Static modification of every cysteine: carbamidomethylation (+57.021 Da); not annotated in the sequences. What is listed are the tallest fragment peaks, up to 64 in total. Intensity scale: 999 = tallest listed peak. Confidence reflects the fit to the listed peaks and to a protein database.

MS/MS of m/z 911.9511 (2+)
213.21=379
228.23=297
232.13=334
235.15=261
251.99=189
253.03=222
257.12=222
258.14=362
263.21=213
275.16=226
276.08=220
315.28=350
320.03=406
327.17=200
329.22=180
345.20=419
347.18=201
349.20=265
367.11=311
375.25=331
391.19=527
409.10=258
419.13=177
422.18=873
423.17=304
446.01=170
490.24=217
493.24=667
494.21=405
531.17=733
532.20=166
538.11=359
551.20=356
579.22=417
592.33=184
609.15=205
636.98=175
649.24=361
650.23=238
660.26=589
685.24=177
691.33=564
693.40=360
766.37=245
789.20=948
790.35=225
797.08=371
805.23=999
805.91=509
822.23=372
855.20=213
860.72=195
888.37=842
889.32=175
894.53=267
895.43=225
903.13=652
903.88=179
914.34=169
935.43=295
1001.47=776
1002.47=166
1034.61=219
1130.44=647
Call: IVNDHNELVEEGEIGR - almost certain
Chemical formula: C76H123N23O29 | Error: +1.1 ppm | Cleavages seen: 12 of 15 | Protein match: Polyketide synthase PksJ (pksJ, P40806) | Species: Bacillus subtilis | Neutral mass: 1821.888 Da | Order taken from the database: I1-V2, G12-E13, G15-R16
Peak labels: 232.13 is y2; 345.20 is y3; 531.17 is y5; 660.26 is y6; 789.20 is y7; 888.37 is y8; 1001.47 is y9; 1130.44 is y10; 691.33 is y12(2+); 805.91 is y14(2+); 213.21 is b2; 327.17 is b3; 579.22 is b5; 693.40 is b6; 822.23 is b7; 935.43 is b8; 1034.61 is b9; 903.13 is precursor-18(2+); 532.20 is y5+i; 790.35 is y7+i; 889.32 is y8+i; 1002.47 is y9+i

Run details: Derived from Bacillus subtilis subsp. subtilis NCIB 3610 = ATCC 6051 = DSM 10. Experimental condition: strain: NCIB 3610; material: pellicle biofilm cells; time: 32 h. Proteins were cut into peptides with trypsin. Fragmentation type: HCD. Fragment tolerance: 0.5 m/z.